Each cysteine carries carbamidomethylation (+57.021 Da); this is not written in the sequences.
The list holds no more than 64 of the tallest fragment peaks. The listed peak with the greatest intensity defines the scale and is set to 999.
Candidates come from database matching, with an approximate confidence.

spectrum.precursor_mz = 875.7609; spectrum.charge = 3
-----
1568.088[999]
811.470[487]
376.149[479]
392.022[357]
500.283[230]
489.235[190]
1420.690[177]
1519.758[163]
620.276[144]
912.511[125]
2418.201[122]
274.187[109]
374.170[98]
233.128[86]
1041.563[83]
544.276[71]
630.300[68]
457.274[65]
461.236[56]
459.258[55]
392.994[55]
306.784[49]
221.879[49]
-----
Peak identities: [(274.187, "y(2) +VR"), (500.283, "y(4) +PE"), (811.470, "y(7) +PIT"), (912.511, "y(8) +T"), (1041.563, "y(9) +E"), (1420.690, "y(12) +TDY"), (1519.758, "y(13) +V"), (374.170, "b(3) +(-17.03)-QVY"), (376.149, "PYD internal"), (489.235, "IPYD internal"), (620.276, "PYDLM internal")]
Shortlist:
* (-17.03)-QVYIPYDLMVTDYETPITPEVR (good, 90%)
PTMs: cyclisation to pyroglutamate on the N-terminus | Theoretical neutral mass: 2624.2720 Da | Bond coverage: 8 of 21 | Measured neutral mass: 2624.261 Da

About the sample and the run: This sample is of Schistosoma mansoni origin. Sample conditions: material: esophageal fragment of adult worm; time: adult, 45 days after mouse infection. Proteolysis: trypsin. MS/MS acquired on Q Exactive HF.